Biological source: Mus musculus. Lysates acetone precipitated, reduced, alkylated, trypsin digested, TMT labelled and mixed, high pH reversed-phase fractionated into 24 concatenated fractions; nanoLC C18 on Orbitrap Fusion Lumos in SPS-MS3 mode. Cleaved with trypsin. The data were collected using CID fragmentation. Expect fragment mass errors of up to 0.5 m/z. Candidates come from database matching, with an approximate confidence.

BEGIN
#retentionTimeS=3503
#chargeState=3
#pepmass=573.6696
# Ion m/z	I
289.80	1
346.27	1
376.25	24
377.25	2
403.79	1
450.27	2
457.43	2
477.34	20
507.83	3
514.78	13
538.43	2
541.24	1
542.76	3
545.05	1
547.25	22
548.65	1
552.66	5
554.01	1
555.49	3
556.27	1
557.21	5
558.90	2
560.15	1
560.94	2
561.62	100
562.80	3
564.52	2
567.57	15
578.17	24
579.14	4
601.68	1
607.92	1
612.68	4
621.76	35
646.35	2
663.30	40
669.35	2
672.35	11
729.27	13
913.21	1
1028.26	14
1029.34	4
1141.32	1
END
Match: (+229.16)-VVLQDEDITTK(+229.16)
ID confidence: 99%
Alternatives: none
Modifications: a TMT 6/10/11-plex tag on the N-terminus and a TMT 6/10/11-plex tag on K11 | Precursor mass error: +0.1 ppm | Explained intensity: 54% | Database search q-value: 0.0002 | From protein: Plexin-A2 (Plxna2, P70207) | Taxon: Mus musculus | Observed mass: 1717.987 Da
Identified fragments: y1 376.25, y2 477.34, y3 578.17, b4 669.35, b6 2+ 457.43, b7 1028.26, b7 2+ 514.78, b9 2+ 621.76, b10 2+ 672.35, b9-H2O 2+ 612.68, b10-H2O 2+ 663.30, precursor-H2O 3+ 567.57, y1 isotope 377.25, y3 isotope 579.14, b7 isotope 1029.34